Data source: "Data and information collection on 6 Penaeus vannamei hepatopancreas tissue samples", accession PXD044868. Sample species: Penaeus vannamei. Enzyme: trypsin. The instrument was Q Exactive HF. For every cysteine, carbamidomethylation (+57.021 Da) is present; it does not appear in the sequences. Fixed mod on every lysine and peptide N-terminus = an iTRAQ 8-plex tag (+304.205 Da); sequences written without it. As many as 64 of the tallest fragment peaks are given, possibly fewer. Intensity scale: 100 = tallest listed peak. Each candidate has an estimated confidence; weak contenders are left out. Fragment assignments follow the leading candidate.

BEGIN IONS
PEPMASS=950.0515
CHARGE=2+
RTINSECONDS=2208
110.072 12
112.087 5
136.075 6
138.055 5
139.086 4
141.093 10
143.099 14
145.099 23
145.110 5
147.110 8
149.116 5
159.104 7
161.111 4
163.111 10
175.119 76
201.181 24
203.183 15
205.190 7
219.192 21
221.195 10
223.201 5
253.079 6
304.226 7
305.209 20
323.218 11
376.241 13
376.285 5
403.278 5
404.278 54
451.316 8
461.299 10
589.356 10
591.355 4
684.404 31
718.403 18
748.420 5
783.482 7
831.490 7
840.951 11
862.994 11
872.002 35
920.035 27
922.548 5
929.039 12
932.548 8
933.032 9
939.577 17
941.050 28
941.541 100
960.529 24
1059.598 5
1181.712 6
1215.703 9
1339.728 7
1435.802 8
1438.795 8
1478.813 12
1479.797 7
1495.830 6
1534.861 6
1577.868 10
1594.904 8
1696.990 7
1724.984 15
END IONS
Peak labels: 175.119 = y1 | 684.404 = y6 | 939.577 = y8 | 1181.712 = y10 | 591.355 = y10^2+ | 1438.795 = y12 | 1495.830 = y13 | 748.420 = y13^2+ | 404.278 = b1 | 461.299 = b2 | 589.356 = b3 | 718.403 = b4 | 831.490 = b5 | 960.529 = b6 | 1059.598 = b7 | 1215.703 = b8 | 1724.984 = b13 | 862.994 = b13^2+ | 922.548 = y8-17 | 1478.813 = y13-17 | 376.285 = a1 | 1696.990 = a13 | 941.050 = precursor-18^2+ | 941.541 = precursor-17^2+ | 112.087 = Imm-R-17
Rank 1: VGQEIEVRPGIIER, probability 99%
PTMs: only the fixed ones | Calculated mass: 1898.0892 Da | Mass error: -0.4 ppm | Matched intensity: 53% | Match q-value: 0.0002 | Stretches of unproven order: P9-E13